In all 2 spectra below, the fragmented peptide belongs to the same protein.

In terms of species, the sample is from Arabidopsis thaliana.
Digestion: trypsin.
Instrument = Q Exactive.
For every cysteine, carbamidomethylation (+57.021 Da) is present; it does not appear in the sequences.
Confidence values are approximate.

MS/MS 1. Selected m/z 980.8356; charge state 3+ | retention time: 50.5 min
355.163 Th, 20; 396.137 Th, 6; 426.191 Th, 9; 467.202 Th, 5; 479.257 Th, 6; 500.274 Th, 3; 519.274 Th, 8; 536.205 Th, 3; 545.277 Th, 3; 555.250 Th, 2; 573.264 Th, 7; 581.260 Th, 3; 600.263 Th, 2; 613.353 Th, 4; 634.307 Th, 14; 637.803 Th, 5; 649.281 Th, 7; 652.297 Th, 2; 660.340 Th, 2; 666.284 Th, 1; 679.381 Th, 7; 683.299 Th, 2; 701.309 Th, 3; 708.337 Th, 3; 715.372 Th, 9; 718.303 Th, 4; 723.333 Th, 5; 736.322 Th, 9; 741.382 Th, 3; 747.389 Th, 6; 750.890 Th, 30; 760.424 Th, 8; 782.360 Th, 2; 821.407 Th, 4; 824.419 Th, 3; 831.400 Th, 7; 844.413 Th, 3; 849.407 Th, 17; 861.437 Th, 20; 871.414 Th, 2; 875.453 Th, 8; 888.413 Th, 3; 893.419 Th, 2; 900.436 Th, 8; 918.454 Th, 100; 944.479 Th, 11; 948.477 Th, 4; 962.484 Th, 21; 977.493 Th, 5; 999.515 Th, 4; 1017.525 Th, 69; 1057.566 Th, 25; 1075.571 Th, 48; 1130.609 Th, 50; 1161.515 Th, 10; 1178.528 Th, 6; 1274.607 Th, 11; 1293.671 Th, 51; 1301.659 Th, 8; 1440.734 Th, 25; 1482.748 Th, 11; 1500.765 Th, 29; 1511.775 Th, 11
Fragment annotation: y5 (519.274) | y6 +D (634.307) | y7 +I (747.389) | y8 +N (861.437) | y9 +G (918.454) | y10 +V (1017.525) | y11 +L (1130.609) | y12 +Y (1293.671) | y13 +F (1440.734) | y14 +A (1511.775) | b6 (613.353) | b7 +F (760.424) | b8 +D (875.453) | b9 +S (962.484) | b10 +L (1075.571) | b12 +PE (1301.659) | b14 +QA (1500.765) | y8-17 (844.413) | y9-18 (900.436) | y10-18 (999.515) | b9-18 (944.479) | b10-18 (1057.566) | b14-18 (1482.748) | internal-PEQ (355.163) | internal-PEQAF (573.264)
Potential peptides:
1. LILSGEFDSLPEQAFYLVGNIDEATAK [almost certain]

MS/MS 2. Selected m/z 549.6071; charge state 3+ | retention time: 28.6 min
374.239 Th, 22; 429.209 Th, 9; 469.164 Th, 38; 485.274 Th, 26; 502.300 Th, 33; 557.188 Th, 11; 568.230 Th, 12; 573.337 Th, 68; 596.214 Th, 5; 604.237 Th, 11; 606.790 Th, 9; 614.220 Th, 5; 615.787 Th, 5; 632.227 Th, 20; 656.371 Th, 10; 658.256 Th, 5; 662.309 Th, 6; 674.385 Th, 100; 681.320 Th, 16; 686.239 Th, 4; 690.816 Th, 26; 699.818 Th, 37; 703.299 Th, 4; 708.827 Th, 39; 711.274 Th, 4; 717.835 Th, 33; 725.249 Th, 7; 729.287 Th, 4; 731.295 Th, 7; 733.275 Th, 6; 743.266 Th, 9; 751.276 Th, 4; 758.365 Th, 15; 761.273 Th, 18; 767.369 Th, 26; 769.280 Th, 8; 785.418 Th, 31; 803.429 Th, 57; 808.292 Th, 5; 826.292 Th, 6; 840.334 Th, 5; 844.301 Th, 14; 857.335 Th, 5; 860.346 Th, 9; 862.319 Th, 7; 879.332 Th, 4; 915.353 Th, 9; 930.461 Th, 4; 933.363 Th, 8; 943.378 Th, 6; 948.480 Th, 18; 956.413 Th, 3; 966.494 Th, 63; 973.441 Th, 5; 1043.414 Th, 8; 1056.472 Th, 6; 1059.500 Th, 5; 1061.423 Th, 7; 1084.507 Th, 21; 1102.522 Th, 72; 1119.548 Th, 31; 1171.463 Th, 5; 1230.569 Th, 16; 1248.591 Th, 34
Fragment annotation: y3 +QVK (374.239) | y4 +Q (502.300) | y5 +A (573.337) | y6 +T (674.385) | y7 +E (803.429) | y8 +Y (966.494) | y9 +H(ox) (1119.548) | y10 +E (1248.591) | y12^2+ +GE (717.835) | y13^2+ +V (767.369) | b6 (681.320) | y4-17 (485.274) | y6-18 (656.371) | y7-18 (785.418) | y8-18 (948.480) | y9-17 (1102.522) | y10-18 (1230.569) | y10-18^2+ (615.787) | y12-18^2+ (708.827) | y13-18^2+ (758.365) | b9-18 (1056.472) | internal-TAQQ (429.209)
Potential peptides:
1. IVGEEH(ox)YETAQQVK [highly likely]

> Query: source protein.
ATP synthase subunit beta, chloroplastic (atpB, P19366).

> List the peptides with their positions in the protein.
IVGEEHYETAQQVK (379-392), LILSGEFDSLPEQAFYLVGNIDEATAK (460-486).

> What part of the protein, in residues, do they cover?
41 of its 498 residues (8%).